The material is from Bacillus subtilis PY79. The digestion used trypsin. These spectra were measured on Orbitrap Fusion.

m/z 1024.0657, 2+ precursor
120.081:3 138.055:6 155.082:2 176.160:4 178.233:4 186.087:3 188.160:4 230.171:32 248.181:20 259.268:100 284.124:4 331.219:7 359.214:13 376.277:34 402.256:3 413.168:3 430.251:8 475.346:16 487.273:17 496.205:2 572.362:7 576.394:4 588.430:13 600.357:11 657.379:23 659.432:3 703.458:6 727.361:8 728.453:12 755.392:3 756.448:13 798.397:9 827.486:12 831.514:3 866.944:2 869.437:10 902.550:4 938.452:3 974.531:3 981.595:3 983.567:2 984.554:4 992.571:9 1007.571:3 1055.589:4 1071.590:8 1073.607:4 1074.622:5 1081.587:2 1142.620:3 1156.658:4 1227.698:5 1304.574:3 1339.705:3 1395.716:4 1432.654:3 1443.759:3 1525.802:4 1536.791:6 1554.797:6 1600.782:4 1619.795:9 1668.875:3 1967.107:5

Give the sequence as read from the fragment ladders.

The precursor ion at m/z 1024.0657 carries charge 2+, so its neutral mass is 2046.117 Da.

y fragments, read from the C-terminus, starting with one water and one proton (19.018):
y1 376.277: +357.259 = K(+229.16)
y2 475.346: +99.069 = V
y3 588.430: +113.084 = L/I
y4 703.458: +115.028 = D
y5 831.514: +128.056 = Q
y6 902.550: +71.036 = A
Delta (MH+ - last y): 1144.57 = an unassigned stretch

b series, N-terminal residue first, counted from a proton (1.007):
b1 359.214: +358.207 = E with the terminal +229.16
b2 430.251: +71.037 = A
b3 487.273: +57.022 = G
b4 600.357: +113.084 = L/I
b5 657.379: +57.022 = G
b6 756.448: +99.069 = V
b7 827.486: +71.038 = A

Joining the ladders at b 827.486 and y 902.550: 318.10 = an unassigned stretch

Reading, N- to C-terminus: (+229.16)-EAGLGVA(318.10 Da)AQDLVK(+229.16) (unresolved stretches are given as masses). L is written for L/I.

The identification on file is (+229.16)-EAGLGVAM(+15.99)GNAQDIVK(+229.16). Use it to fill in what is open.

318.10 Da is M(+15.99)GN, whose residues add up to 318.100.
The peptide's calculated mass is 2046.119 Da.

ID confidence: high, 99%
Fragment matches: 230.17 = intact tag, 331.22 = a_1, 359.21 = b_1, 376.28 = y_1, 402.26 = a_2, 430.25 = b_2, 475.35 = y_2, 487.27 = b_3, 572.36 = a_4, 588.43 = y_3, 600.36 = b_4, 657.38 = b_5, 703.46 = y_4, 728.45 = a_6, 756.45 = b_6, 827.49 = b_7, 831.51 = y_5, 902.55 = y_6, 1081.59 = b_10-CH4SO, 1156.66 = y_9-CH4SO, 1227.70 = y_10-CH4SO, 1395.72 = b_13-CH4SO